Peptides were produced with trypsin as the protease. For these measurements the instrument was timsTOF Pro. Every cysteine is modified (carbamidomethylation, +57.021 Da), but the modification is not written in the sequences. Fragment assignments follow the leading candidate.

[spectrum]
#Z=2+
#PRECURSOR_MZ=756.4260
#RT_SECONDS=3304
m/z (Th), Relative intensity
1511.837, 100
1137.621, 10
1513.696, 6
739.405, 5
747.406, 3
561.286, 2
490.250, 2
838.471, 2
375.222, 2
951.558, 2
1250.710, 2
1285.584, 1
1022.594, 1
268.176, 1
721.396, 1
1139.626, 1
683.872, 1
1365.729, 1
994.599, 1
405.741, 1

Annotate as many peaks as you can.
375.22	y(3) +LDK
490.25	y(4) +D
561.29	y(5) +A
739.41	b(6)
838.47	b(7) +V
951.56	b(8) +L
1022.59	b(9) +A
1137.62	b(10) +D
1250.71	b(11) +L
1365.73	b(12) +D
268.18	b(2)-17
721.40	b(6)-18
994.60	a(9)
1511.84	prec

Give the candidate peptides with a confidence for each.
RKPLEDVLADLDK - 99%

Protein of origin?
C3/C5 convertase (LOC106563698, A0A1S3L2E5, Salmo salar), residues 324 to 336.

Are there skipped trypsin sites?
1; cleavage was missed after R1.

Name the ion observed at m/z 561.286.
Peak m/z 561.286 -> y(5): the last 5 residues (ADLDK), charge 1+.